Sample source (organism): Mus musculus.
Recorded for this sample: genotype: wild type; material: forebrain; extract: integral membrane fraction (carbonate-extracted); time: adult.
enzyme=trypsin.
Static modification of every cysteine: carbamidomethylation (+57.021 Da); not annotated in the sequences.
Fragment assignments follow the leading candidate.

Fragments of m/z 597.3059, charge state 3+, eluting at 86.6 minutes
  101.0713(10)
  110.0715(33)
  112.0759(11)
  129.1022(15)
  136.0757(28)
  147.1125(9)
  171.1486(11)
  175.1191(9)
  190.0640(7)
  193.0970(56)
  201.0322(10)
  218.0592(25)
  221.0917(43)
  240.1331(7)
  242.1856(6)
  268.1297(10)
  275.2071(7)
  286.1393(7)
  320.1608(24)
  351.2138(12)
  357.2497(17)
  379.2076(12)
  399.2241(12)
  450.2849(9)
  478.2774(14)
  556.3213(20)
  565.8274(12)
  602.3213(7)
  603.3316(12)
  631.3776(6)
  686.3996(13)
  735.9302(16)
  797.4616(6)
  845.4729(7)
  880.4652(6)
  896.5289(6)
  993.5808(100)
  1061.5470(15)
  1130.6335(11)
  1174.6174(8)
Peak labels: 147.1125 = y1 +K | 275.2071 = y2 +K | 631.3776 = y5 +EQV | 845.4729 = y7 +DV | 1061.5470 = y9 +SE | 218.0592 = b2 +GC | 129.1022 = y1-H2O | 357.2497 = y3-NH3 | 190.0640 = a2 | 101.0713 = imm. Q
Proposed peptides:
#1 GCIEK[Formyl]LSEDVEQVKK [80%]
Observed mass: 1788.896 Da